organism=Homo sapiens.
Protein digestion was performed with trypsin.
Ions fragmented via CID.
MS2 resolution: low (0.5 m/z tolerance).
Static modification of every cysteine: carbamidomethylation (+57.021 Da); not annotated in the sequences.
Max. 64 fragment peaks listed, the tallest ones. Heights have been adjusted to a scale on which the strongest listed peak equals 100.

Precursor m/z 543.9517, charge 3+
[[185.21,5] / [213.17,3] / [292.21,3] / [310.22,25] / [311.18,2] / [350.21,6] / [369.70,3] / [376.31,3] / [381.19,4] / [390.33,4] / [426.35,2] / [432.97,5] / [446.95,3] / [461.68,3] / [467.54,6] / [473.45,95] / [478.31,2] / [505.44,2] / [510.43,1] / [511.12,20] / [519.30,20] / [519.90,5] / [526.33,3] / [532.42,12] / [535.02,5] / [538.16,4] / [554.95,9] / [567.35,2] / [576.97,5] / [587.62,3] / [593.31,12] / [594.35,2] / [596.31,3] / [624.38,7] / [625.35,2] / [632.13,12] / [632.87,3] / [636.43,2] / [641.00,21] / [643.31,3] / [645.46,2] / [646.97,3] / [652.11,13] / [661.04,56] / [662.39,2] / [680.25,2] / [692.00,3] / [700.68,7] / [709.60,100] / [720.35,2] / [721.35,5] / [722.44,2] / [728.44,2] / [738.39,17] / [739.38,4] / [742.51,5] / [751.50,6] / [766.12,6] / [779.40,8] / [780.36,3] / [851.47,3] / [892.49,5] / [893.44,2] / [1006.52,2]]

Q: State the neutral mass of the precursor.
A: Result 1628.833 Da; calc: (m/z − 1.00728) × 3.

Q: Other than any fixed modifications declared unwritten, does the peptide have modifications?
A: None.

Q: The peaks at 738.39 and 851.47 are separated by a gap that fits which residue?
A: The peaks are 113.08 apart, matching leucine or isoleucine (L/I) with residue mass 113.08.

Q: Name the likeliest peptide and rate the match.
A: VLHQDWLNGKEYK - confident

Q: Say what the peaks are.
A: y11++ = 709.60; y11+++ = 473.45; b11++ = 661.04; y2 = 310.22; y10++ = 641.00; y12+++ or y8-NH3++ = 511.12; y8++ = 519.30; y6 = 738.39; b11-H2O++ = 652.11; b9++ = 532.42; b5 = 593.31; y10-H2O++ or y10-NH3++ = 632.13; b6 = 779.40; y5 = 624.38; b3 = 350.21; y12++ = 766.12; y6-NH3 = 721.35; a2 = 185.21; b7 = 892.49; y9++ = 576.97; b12++ = 742.51; y6 iso1 = 739.38; b6++ = 390.33; b10++ = 596.31; b2 = 213.17; b6 iso1 = 780.36; y7 = 851.47; y2-H2O = 292.21; y6++ = 369.70; b7++ = 446.95; y4 = 567.35; b5 iso1 = 594.35; y6-H2O = 720.35; y5 iso1 = 625.35; y6-NH3 iso1 = 722.44; b8 = 1006.52; b7 iso1 = 893.44; b4 = 478.31

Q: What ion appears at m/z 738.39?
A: m/z 738.39, ion y6, the last 6 residues (NGKEYK), charge 1+.

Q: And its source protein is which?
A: Immunoglobulin gamma-1 heavy chain (P0DOX5), residues 310 to 322; number of other genes with the same peptide: 3.